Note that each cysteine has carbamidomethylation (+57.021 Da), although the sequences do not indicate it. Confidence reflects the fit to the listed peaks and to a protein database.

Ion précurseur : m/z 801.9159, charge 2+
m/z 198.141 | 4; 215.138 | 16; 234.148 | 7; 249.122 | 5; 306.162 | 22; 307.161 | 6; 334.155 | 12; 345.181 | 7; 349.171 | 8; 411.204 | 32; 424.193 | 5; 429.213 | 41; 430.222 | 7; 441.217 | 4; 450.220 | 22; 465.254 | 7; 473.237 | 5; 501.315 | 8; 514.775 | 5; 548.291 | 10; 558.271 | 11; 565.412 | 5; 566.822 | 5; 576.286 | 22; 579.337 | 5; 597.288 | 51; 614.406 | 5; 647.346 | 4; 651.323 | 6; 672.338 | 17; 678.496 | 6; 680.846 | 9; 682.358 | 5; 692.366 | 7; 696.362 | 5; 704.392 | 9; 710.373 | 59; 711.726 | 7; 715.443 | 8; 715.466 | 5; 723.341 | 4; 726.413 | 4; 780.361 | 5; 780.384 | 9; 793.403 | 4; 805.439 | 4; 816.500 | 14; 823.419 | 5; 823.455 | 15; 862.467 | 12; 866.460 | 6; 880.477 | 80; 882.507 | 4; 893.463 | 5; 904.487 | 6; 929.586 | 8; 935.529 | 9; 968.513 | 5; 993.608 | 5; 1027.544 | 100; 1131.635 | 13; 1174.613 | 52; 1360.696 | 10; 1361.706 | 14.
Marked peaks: 234.148 y2+ +SK, 349.171 y3+ +D, 450.220 y4+ +T, 597.288 y5+ +F, 710.373 y6+ +L, 823.455 y7+ +L, 880.477 y8+ +G, 1027.544 y9+ +F, 1174.613 y10+ +F, 1360.696 y11+ +W, 680.846 y11++, 429.213 b3+ +EIW, 576.286 b4+ +F, 723.341 b5+ +F, 780.361 b6+ +G, 893.463 b7+ +L, 692.366 y6-H2O+, 805.439 y7-H2O+, 862.467 y8-H2O+, 672.338 y11-NH3++, 411.204 b3-H2O+, 558.271 b4-H2O+, 215.138 a2+, 793.403 precursor-NH3++, 249.122 internal FT, 306.162 internal WF-CO, 334.155 internal WF, 1361.706 y11+ iso1
Peptide call: EIWFFGLLFTDSK
P(correct): 99%
Modified residues: none
Molecular formula: C80H111N15O20
Explained intensity: 74%
Bond coverage: 10 of 12
Residues the ladder does not order: E1-I2, S12-K13

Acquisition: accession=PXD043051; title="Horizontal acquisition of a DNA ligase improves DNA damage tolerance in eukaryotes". The specimen is from Adineta vaga. The sample: material: whole animal soluble protein extract. The proteins were cleaved with trypsin. Mass spectrometer used: timsTOF Pro.